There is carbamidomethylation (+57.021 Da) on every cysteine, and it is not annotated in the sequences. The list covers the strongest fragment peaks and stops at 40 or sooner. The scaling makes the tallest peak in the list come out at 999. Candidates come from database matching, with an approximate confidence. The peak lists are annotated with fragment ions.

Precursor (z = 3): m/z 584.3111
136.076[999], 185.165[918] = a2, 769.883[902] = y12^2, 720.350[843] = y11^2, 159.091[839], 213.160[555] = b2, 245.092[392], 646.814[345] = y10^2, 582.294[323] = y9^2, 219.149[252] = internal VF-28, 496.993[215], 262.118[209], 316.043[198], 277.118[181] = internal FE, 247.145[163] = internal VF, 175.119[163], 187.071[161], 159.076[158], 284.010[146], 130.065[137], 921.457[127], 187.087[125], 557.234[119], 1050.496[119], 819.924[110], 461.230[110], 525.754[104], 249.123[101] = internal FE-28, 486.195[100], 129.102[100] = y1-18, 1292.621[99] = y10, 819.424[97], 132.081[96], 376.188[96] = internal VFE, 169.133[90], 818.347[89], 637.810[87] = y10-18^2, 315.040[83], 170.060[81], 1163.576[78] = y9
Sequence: VLVFEM[Oxidation]EARK[Carbamyl]LDNK, 0.25 or VVLFEM[Oxidation]EARK[Carbamyl]LDNK, 0.10 or anything else, 0.65
The order of two neighbouring residues is in doubt.
Measured neutral mass: 1749.911 Da

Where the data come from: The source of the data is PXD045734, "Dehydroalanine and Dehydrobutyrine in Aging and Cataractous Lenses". Species sampled: Homo sapiens. Recorded for this sample: material: lens fiber cells; extract: urea-insoluble fraction; lens region: outer nucleus. The protease used was trypsin. Tandem mass spectra were obtained on Q Exactive by means of HCD fragmentation.